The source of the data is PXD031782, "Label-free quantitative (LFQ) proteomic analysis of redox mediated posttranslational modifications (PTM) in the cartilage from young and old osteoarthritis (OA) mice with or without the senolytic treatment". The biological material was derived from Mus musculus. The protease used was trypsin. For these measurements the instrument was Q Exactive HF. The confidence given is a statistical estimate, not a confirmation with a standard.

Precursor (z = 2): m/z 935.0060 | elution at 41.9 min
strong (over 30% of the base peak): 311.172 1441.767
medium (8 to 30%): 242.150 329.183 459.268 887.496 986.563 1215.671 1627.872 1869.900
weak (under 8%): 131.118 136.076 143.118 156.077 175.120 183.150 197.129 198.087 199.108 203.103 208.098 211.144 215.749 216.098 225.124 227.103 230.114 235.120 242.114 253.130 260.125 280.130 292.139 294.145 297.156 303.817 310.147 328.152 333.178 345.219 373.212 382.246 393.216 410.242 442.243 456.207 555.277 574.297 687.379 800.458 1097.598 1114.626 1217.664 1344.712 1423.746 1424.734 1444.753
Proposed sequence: LQSVPETQVSILDNGLR 0.99
Modified residues: none; Mass error: -1.5 ppm; Share of listed intensity explained: 79%; Cleavages seen: 13 of 16; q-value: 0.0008; Observed mass: 1867.997 Da; Peptide ends: one end was not made by the enzyme
Ions assigned:
1441.767,y13
311.172,b3-18
242.150,b2
459.268,y4
887.496,y8
1215.671,y11
329.183,b3
1627.872,y15
986.563,y9
1424.734,y13-17
225.124,b2-17
1114.626,y10
687.379,y6
1344.712,y12
227.103,internal PE
410.242,b4-18
456.207,internal PETQ
574.297,y5
175.120,y1
555.277,internal PETQV
1423.746,y13-18
800.458,y7
198.087,internal QS-18
328.152,internal PET
199.108,internal PE-28
442.243,y4-17
216.098,internal QS
1097.598,y10-17
197.129,internal VP
230.114,internal TQ